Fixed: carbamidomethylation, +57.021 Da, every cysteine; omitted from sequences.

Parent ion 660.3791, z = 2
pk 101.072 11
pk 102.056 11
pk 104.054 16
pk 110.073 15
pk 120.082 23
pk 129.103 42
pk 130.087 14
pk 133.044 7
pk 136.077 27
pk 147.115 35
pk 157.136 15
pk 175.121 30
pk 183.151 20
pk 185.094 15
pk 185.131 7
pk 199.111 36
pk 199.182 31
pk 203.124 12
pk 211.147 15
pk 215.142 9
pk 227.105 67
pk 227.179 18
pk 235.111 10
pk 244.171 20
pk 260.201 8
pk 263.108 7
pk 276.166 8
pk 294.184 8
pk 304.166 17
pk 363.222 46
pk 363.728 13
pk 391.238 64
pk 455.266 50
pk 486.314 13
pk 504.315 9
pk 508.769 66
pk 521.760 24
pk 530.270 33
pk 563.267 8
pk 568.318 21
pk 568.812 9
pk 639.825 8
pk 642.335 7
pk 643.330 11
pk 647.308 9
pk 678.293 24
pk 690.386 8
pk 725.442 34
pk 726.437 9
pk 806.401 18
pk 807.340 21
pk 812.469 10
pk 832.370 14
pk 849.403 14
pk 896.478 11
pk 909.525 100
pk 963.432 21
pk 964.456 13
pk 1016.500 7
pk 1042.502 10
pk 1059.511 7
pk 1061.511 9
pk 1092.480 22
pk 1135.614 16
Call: ALPEPSPAAPTLR (80%)
Precursor neutral mass: 1318.744 Da
Annotated peaks: 175.121 (y1); 486.314 (y4); 725.442 (y7); 363.222 (y7^2+); 812.469 (y8); 909.525 (y9); 455.266 (y9^2+); 1135.614 (y11); 568.318 (y11^2+); 185.131 (b2); 157.136 (a2); 102.056 (immonium E)

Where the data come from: Origin (species): Homo sapiens. The sample: strain: HK-2; material: cells. Enzymatic digestion was performed using trypsin. Tandem mass spectra were obtained on Q Exactive by means of HCD fragmentation.